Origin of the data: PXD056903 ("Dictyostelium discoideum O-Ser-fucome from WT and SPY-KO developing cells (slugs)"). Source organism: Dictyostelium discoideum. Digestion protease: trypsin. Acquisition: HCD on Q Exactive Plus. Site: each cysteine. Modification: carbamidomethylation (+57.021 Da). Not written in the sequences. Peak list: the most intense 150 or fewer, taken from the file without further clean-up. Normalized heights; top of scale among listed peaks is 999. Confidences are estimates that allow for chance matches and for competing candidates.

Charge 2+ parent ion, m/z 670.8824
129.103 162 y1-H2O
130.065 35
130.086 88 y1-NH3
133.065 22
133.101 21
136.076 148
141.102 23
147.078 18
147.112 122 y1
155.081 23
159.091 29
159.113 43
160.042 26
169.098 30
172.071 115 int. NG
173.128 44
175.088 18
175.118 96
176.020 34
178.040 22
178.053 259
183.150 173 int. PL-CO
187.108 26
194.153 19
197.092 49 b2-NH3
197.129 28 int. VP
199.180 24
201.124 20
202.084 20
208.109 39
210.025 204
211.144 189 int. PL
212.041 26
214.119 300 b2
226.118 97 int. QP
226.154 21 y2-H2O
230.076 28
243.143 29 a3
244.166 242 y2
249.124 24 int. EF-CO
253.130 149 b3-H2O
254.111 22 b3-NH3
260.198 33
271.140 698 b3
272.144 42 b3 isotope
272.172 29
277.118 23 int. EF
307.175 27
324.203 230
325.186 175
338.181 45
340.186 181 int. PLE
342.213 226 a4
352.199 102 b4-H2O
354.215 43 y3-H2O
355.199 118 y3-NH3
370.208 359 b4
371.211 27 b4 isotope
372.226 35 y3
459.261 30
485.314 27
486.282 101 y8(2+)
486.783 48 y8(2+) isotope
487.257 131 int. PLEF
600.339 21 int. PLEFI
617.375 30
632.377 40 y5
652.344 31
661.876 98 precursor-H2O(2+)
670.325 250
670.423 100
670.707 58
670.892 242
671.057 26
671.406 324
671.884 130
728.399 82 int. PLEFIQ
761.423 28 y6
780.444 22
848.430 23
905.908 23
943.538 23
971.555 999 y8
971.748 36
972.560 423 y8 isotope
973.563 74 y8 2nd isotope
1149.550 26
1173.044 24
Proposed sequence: VNGVPLEFIQPK [99%]
Formula: C63H101N15O17
Error: +0.2 ppm
From protein: Small ribosomal subunit protein uS9 (rps16, Q54Q51)
Taxon: Dictyostelium discoideum
Measured neutral mass: 1339.750 Da
Order taken from the database: V1-N2, P5-L6, F8-I9